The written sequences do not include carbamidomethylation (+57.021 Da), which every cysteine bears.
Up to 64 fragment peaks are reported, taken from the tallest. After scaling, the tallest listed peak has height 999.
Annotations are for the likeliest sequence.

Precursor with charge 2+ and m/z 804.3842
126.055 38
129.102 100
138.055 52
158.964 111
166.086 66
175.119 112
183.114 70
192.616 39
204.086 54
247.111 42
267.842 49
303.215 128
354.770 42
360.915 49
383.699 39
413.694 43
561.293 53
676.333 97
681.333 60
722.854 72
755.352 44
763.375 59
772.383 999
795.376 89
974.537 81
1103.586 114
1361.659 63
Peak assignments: 175.12 = y1 | 303.22 = y2 | 561.29 = y4 | 676.33 = y5 | 974.54 = y8 | 1103.59 = y9 | 1361.66 = y11 | 681.33 = y11^2 | 247.11 = b2 | 183.11 = b2-64 | 772.38 = p-64^2 | 795.38 = p-18^2
Top candidate: VM(ox)EEEGLKDEEKR
Match probability: 99%
Modified residues: oxidation on M2
Calculated mass: 1606.7509 Da
Precursor mass error: +1.9 ppm
Matched intensity: 69%
Cleavages seen: 7 of 12
Protein's organism: Homo sapiens
Order not fixed by the main ion series: V1-M2, G6-K8

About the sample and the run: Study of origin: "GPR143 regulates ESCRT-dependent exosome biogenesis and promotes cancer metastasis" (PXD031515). Sample origin: Homo sapiens. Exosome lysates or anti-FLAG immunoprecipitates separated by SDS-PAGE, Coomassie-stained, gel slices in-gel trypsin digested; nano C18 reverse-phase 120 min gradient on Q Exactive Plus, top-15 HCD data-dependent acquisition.